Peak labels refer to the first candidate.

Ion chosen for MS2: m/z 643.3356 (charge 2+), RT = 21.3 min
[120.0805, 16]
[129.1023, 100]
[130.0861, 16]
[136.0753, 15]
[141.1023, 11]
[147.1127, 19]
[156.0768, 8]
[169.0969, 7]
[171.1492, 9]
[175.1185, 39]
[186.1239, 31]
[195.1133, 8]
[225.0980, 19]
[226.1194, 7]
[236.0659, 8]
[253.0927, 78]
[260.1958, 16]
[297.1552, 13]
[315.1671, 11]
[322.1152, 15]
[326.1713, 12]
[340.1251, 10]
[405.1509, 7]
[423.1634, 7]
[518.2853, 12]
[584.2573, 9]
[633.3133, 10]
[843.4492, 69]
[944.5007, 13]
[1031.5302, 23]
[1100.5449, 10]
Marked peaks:
147.11: y1+ +K
260.20: y2+ +L
518.29: y4+ +EE
633.31: y5+ +D
843.45: y7+ +PL
1100.54: y9+ +EQ
186.12: b2+ +GK
315.17: b3+ +E
129.10: y1-H2O+
130.09: y1-NH3+
169.10: b2-NH3+
297.16: b3-H2O+
326.17: int. PLD
584.26: int. PLDEE
Assignment: GKEQPLDEELK
Probability correct: 99%
Calculated monoisotopic mass: 1284.6561 Da; Precursor error: +0.4 ppm; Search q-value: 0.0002; Protein: Sodium/potassium-transporting ATPase subunit alpha-1 (Atp1a1, Q8VDN2); Protein positions: 525-535; Observed mass: 1284.657 Da; Cleavage: one end was not made by the enzyme; Stretches of unproven order: G1-K2, P5-L6

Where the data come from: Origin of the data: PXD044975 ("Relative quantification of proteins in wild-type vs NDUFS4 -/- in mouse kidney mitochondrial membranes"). organism=Mus musculus. Conditions of this sample: material: kidney mitochondrial membranes; genotype: Ndufs4 knockout (-/-); health: Leigh syndrome model; time: age 4-5 weeks. Proteolysis was carried out with trypsin. Fragmentation by HCD; spectra measured on Q Exactive HF.